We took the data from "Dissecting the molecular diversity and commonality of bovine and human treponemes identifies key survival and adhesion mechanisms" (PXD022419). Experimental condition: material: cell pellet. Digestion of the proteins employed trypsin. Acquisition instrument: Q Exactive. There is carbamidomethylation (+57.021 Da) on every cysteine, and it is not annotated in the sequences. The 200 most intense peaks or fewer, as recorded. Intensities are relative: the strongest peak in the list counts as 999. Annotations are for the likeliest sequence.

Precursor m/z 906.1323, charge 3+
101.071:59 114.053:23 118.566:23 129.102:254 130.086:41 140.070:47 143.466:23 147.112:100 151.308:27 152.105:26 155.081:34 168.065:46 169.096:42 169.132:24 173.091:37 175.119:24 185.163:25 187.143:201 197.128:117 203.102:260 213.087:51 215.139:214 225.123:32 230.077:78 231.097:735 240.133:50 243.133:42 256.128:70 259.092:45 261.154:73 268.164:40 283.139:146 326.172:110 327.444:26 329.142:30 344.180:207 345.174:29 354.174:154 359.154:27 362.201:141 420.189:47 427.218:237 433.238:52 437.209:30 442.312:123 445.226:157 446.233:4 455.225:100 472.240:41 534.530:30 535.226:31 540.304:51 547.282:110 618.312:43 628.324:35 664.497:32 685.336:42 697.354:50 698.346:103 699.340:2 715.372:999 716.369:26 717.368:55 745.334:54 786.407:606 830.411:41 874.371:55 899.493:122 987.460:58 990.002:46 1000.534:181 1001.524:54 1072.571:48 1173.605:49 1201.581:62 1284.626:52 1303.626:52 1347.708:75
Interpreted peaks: 101.071 is imm(Q), 129.102 is y1-18, 130.086 is y1-17, 147.112 is y1, 169.096 is AP internal, 173.091 is y3-17(2+), 187.143 is LT-28 internal, 197.128 is LT-18 internal, 203.102 is a2, 213.087 is b2-18, 215.139 is LT internal, 225.123 is EL-18 internal, 231.097 is b2, 240.133 is APA internal, 243.133 is EL internal, 259.092 is EE internal, 261.154 is y2, 283.139 is PAN internal, 326.172 is b3-18, 344.180 is b3, 345.174 is y3-17, 354.174 is APAN internal, 359.154 is TEQ internal, 362.201 is y3, 427.218 is b4-18, 433.238 is y4, 445.226 is b4, 446.233 is b4 isotope, 455.225 is PANAT internal, 472.240 is TEQL internal, 540.304 is b5-18, 547.282 is y5, 618.312 is y6, 697.354 is y7-18, 698.346 is y7-17, 715.372 is y7, 716.369 is y7 isotope, 786.407 is y8, 899.493 is y9, 1000.534 is y10, 1303.626 is b11
Candidate: TELTLEEEKTEQLTATIAPANATNK
Match probability: 0.99
Molecular formula: C115H194N30O45 | Calculated monoisotopic mass: 2715.3814 Da | Intensity explained: 79% | Protein: BIG2 domain-containing protein (HMPREF9195_01118, A0AA87TEW6) | Position in protein: 227-251 | Observed mass: 2715.375 Da | Order not shown by the fragments: T1-E2, L5-E11, Q12-A15